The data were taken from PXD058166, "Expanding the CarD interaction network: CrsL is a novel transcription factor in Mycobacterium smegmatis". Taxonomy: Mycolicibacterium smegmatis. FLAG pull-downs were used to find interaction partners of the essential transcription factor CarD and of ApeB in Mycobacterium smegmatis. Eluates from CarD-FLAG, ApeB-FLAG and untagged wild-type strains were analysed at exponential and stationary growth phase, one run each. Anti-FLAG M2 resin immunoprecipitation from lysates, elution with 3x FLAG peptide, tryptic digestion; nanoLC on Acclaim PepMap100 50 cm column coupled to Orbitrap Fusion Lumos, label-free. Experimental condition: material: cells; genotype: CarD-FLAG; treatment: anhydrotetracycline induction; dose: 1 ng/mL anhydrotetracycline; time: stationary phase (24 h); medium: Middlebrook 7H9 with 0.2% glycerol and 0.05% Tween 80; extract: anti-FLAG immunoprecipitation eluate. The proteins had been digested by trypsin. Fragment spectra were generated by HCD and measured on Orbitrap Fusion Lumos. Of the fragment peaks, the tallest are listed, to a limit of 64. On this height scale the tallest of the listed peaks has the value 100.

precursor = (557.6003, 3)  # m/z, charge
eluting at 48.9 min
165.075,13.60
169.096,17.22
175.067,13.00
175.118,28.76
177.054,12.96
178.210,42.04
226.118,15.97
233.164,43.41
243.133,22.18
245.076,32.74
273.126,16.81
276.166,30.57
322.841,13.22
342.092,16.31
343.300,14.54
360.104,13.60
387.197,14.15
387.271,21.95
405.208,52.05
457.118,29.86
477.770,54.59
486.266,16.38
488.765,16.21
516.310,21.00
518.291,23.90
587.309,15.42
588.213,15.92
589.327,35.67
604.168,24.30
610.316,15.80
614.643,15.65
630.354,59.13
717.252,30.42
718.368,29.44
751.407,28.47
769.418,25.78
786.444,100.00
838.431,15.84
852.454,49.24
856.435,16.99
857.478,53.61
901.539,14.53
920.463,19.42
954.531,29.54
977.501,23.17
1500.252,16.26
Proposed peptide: EDDDELPAGVNELVR
Match confidence: confident, 99%
Error: -0.3 ppm | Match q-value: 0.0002 | Taxon: Mycolicibacterium smegmatis
Labelled peaks:
165.075,13.60 "unknown"
169.096,17.22 "internal PA"
175.067,13.00 "unknown"
175.118,28.76 "y1"
177.054,12.96 "unknown"
178.210,42.04 "unknown"
226.118,15.97 "internal PAG"
233.164,43.41 "unknown"
243.133,22.18 "internal EL"
245.076,32.74 "b2"
273.126,16.81 "unknown"
276.166,30.57 "unknown"
322.841,13.22 "unknown"
342.092,16.31 "b3-H2O"
343.300,14.54 "unknown"
360.104,13.60 "b3"
387.197,14.15 "unknown"
387.271,21.95 "y3"
405.208,52.05 "unknown"
457.118,29.86 "b4-H2O"
477.770,54.59 "y9^2"
486.266,16.38 "unknown"
488.765,16.21 "unknown"
516.310,21.00 "y4"
518.291,23.90 "unknown"
587.309,15.42 "unknown"
588.213,15.92 "unknown"
589.327,35.67 "unknown"
604.168,24.30 "b5"
610.316,15.80 "unknown"
614.643,15.65 "unknown"
630.354,59.13 "y5"
717.252,30.42 "b6"
718.368,29.44 "unknown"
751.407,28.47 "unknown"
769.418,25.78 "y7-NH3"
786.444,100.00 "y7"
838.431,15.84 "unknown"
852.454,49.24 "unknown"
856.435,16.99 "unknown"
857.478,53.61 "y8"
901.539,14.53 "unknown"
920.463,19.42 "unknown"
954.531,29.54 "y9"
977.501,23.17 "unknown"
1500.252,16.26 "unknown"
Another precursor seems to contribute: M[+15.9949]IFKVGDTVVYPHHGAALIEAIETR, charge 5, m/z 557.50; its peaks: y2 276.17, y3 405.21, y4 518.29, y5 589.33, y6 718.37